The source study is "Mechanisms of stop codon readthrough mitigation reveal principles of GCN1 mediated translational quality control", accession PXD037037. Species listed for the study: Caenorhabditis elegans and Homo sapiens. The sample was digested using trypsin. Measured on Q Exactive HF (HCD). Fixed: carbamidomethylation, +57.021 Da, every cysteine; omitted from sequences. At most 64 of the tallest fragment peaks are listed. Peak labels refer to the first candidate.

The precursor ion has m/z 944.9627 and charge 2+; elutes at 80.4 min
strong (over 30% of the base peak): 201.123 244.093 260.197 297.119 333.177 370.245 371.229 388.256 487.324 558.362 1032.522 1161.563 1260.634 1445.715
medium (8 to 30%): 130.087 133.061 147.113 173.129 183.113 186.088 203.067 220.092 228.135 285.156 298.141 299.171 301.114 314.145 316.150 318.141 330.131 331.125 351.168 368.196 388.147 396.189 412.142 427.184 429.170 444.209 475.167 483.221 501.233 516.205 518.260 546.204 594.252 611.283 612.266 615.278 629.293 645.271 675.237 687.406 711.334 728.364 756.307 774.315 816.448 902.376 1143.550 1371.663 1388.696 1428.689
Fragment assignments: 147.113 = y1, 260.197 = y2, 388.256 = y3, 487.324 = y4, 558.362 = y5, 687.406 = y6, 816.448 = y7, 1032.522 = y9, 1161.563 = y10, 1260.634 = y11, 1388.696 = y12, 1445.715 = y13, 201.123 = b2, 316.150 = b3, 444.209 = b4, 501.233 = b5, 629.293 = b6, 728.364 = b7, 130.087 = y1-NH3, 370.245 = y3-H2O, 371.229 = y3-NH3, 1143.550 = y10-H2O, 1371.663 = y12-NH3, 1428.689 = y13-NH3, 183.113 = b2-H2O, 298.141 = b3-H2O, 427.184 = b4-NH3, 483.221 = b5-H2O, 611.283 = b6-H2O, 612.266 = b6-NH3, 711.334 = b7-NH3, 173.129 = a2, 186.088 = int QG, 203.067 = int SD, 228.135 = int QV, 244.093 = int DQ, 285.156 = int GQV, 299.171 = int AVQ, 301.114 = int DQG, 314.145 = int QGQ, 330.131 = int EEA, 331.125 = int SDQ, 388.147 = int SDQG, 429.170 = int DQGQ, 475.167 = int ESEE
Call: LSDQGQVESEEEAVQIK
Estimated confidence: 0.99
PTMs: none; Molecular formula: C78H129N21O33; Monoisotopic mass: 1887.9062 Da; Precursor error: +2.5 ppm; Share of listed intensity explained: 80%; Bonds covered: 14 of 16; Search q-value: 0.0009; Protein: Integrin beta pat-3 (pat-3, Q27874); Taxon: Caenorhabditis elegans; Neutral mass: 1887.911 Da; Residues whose order the peaks leave open: L1-S2, S9-E10